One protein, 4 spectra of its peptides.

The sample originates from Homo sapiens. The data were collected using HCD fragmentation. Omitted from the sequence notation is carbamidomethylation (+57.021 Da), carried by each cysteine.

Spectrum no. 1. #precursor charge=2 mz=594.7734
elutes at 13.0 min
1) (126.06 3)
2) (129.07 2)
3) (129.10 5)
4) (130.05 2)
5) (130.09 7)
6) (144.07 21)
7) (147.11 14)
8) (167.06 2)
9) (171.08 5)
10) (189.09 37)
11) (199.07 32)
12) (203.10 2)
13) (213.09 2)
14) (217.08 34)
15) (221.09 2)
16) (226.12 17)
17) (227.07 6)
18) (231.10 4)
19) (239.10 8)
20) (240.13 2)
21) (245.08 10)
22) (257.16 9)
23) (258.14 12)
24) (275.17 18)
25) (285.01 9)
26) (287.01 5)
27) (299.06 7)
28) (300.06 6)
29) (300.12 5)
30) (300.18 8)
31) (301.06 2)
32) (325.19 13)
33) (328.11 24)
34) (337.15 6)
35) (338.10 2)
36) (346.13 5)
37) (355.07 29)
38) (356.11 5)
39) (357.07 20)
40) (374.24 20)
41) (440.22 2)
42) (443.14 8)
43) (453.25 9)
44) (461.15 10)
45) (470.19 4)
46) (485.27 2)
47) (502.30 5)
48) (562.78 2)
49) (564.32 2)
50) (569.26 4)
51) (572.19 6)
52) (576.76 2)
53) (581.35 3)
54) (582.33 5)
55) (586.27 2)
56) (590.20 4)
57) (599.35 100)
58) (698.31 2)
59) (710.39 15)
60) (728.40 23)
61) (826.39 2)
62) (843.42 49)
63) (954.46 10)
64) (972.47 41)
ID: DTEDEPQVQK
Reliability: near certain, 99%
Assignments:
m/z 147.11: y1
m/z 275.17: y2
m/z 374.24: y3
m/z 502.30: y4
m/z 599.35: y5
m/z 300.18: y5^2+
m/z 728.40: y6
m/z 843.42: y7
m/z 972.47: y8
m/z 217.08: b2
m/z 346.13: b3
m/z 461.15: b4
m/z 590.20: b5
m/z 129.10: y1-H2O
m/z 130.09: y1-NH3
m/z 257.16: y2-H2O
m/z 258.14: y2-NH3
m/z 485.27: y4-NH3
m/z 582.33: y5-NH3
m/z 710.39: y6-H2O
m/z 954.46: y8-H2O
m/z 199.07: b2-H2O
m/z 328.11: b3-H2O
m/z 443.14: b4-H2O
m/z 572.19: b5-H2O
m/z 189.09: a2
m/z 203.10: int TE-CO
m/z 213.09: int TE-H2O
m/z 226.12: int PQ
m/z 227.07: int ED-H2O
m/z 231.10: int TE
m/z 245.08: int ED
m/z 325.19: int PQV
m/z 453.25: int PQVQ
m/z 470.19: int DEPQ

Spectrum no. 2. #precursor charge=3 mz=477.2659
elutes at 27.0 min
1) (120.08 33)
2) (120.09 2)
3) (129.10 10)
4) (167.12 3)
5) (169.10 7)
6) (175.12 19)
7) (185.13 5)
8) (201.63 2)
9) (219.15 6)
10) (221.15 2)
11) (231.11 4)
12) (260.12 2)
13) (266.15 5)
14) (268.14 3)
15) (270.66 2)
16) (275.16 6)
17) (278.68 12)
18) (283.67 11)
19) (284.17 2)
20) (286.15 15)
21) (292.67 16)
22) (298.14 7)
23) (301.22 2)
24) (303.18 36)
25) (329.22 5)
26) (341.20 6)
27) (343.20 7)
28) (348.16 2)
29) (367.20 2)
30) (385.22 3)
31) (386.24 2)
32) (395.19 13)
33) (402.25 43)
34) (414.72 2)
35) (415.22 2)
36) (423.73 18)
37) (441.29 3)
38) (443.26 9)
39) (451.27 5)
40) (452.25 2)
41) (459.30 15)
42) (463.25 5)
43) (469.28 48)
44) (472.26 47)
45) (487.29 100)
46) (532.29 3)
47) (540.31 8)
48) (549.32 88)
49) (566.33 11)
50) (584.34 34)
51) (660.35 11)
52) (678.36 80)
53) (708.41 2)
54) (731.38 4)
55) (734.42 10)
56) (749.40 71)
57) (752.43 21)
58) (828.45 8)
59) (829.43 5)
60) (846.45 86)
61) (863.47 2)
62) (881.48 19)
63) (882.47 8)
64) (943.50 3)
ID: KVTGTPPAEFVQR
Reliability: near certain, 99%
Assignments:
m/z 175.12: y1
m/z 303.18: y2
m/z 402.25: y3
m/z 201.63: y3^2+
m/z 549.32: y4
m/z 275.16: y4^2+
m/z 678.36: y5
m/z 749.40: y6
m/z 846.45: y7
m/z 423.73: y7^2+
m/z 943.50: y8
m/z 472.26: y8^2+
m/z 329.22: b3
m/z 386.24: b4
m/z 487.29: b5
m/z 584.34: b6
m/z 292.67: b6^2+
m/z 341.20: b7^2+
m/z 752.43: b8
m/z 881.48: b9
m/z 286.15: y2-NH3
m/z 385.22: y3-NH3
m/z 532.29: y4-NH3
m/z 660.35: y5-H2O
m/z 731.38: y6-H2O
m/z 414.72: y7-H2O^2+
m/z 463.25: y8-H2O^2+
m/z 469.28: b5-H2O
m/z 566.33: b6-H2O
m/z 283.67: b6-H2O^2+
m/z 734.42: b8-H2O
m/z 863.47: b9-H2O
m/z 301.22: a3
m/z 459.30: a5
m/z 169.10: int PA
m/z 260.12: int TGT
m/z 266.15: int PPA
m/z 298.14: int PAE
m/z 348.16: int AEF
m/z 367.20: int TPPA
m/z 395.19: int PPAE
m/z 120.08: imm F

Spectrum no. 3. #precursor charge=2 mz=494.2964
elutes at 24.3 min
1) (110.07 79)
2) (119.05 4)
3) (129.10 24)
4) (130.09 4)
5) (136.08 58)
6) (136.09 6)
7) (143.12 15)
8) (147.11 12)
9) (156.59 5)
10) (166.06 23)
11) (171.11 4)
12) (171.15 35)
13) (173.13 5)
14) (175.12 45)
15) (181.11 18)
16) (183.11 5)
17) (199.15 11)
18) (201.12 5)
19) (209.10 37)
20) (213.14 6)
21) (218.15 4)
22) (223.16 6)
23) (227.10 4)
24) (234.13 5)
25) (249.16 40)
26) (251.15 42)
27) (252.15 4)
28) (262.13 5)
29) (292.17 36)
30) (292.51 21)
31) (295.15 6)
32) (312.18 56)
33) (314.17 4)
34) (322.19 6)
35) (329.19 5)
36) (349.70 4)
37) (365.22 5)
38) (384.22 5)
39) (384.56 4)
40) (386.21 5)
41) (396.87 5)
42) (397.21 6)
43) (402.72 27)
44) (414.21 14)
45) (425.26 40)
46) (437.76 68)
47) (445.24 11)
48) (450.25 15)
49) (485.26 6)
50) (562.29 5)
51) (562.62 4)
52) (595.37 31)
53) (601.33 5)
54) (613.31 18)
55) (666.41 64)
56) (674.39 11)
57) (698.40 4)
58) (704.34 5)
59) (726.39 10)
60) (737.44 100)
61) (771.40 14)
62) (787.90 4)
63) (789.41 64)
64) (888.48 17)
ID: IHAAGIIHR
Reliability: near certain, 99%
Assignments:
m/z 175.12: y1
m/z 312.18: y2
m/z 425.26: y3
m/z 595.37: y5
m/z 666.41: y6
m/z 737.44: y7
m/z 437.76: y8^2+
m/z 251.15: b2
m/z 322.19: b3
m/z 450.25: b5
m/z 295.15: y2-NH3
m/z 223.16: a2
m/z 143.12: int GI-CO
m/z 171.11: int GI
m/z 181.11: int HA-CO
m/z 209.10: int HA
m/z 110.07: imm H

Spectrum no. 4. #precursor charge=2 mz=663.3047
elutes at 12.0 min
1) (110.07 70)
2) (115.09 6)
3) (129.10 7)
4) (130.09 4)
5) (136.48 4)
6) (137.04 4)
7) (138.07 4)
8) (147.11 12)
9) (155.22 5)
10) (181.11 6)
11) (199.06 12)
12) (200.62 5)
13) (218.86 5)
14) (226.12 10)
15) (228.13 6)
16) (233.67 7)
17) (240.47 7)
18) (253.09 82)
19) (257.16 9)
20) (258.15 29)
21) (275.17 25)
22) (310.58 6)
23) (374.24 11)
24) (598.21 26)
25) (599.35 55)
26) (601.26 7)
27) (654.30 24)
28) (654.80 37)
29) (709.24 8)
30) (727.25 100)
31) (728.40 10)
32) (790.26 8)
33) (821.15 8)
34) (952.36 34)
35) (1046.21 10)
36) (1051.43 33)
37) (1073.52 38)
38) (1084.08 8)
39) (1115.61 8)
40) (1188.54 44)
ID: HDTEDEPQVQK
Reliability: near certain, 99%
Assignments:
m/z 147.11: y1
m/z 275.17: y2
m/z 374.24: y3
m/z 599.35: y5
m/z 728.40: y6
m/z 1073.52: y9
m/z 1188.54: y10
m/z 253.09: b2
m/z 598.21: b5
m/z 727.25: b6
m/z 952.36: b8
m/z 1051.43: b9
m/z 129.10: y1-H2O
m/z 130.09: y1-NH3
m/z 257.16: y2-H2O
m/z 258.15: y2-NH3
m/z 709.24: b6-H2O
m/z 654.30: parent-H2O^2+
m/z 654.80: parent-NH3^2+
m/z 226.12: int PQ
m/z 228.13: int QV
m/z 110.07: imm H

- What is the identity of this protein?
  Mitogen-activated protein kinase 12 (MAPK12, P53778).

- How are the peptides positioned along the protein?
  IHAAGIIHR (144-152), KVTGTPPAEFVQR (240-252), HDTEDEPQVQK (315-325), DTEDEPQVQK (316-325).

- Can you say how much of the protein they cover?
  33 of its 367 residues (9%).